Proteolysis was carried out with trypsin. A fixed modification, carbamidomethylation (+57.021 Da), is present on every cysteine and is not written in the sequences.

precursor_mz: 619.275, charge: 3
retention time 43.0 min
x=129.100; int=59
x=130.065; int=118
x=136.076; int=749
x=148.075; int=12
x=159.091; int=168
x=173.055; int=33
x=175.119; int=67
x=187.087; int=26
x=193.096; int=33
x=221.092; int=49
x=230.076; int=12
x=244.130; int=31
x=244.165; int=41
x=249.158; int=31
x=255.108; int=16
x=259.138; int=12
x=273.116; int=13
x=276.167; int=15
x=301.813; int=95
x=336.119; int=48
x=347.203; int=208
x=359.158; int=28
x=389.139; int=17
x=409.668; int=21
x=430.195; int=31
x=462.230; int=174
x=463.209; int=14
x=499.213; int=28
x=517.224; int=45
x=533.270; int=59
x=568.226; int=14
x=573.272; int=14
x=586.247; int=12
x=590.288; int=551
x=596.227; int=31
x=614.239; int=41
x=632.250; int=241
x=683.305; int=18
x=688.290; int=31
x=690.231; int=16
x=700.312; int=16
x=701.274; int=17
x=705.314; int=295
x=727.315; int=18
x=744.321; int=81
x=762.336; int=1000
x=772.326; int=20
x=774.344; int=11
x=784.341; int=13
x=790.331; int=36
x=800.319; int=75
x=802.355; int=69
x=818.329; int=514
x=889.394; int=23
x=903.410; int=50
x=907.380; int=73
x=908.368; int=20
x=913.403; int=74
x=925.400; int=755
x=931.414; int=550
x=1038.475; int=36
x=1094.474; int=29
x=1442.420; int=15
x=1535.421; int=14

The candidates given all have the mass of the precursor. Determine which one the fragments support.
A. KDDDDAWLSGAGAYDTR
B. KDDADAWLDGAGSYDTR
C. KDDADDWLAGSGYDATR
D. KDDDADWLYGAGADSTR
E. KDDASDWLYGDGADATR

E. Series b and y, matched ions: 4 for A, 6 for B, 8 for C, 5 for D and 19 for E.

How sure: 99%
Fragment matches:
136.076	imm Y
159.091	imm W
173.055	int(GD)
175.119	y1+
193.096	int(YG-CO)
221.092	int(YG)
230.076	int(GDG)
244.130	b2+
259.138	y2-NH3+
276.167	y2+
336.119	int(YGD)
347.203	y3+
359.158	b3+
409.668	b7++
430.195	b4+
462.230	y4+
499.213	b5-H2O+
517.224	b5+
533.270	y5+
590.288	y6+
614.239	b6-H2O+
632.250	b6+
688.290	y7-NH3+
705.314	y7+
744.321	y8-H2O+
762.336	y8+
790.331	a7+
800.319	b7-H2O+
818.329	b7+
907.380	y9-H2O+
908.368	y9-NH3+
913.403	b8-H2O+
925.400	y9+
931.414	b8+
1038.475	y10+
1094.474	b9+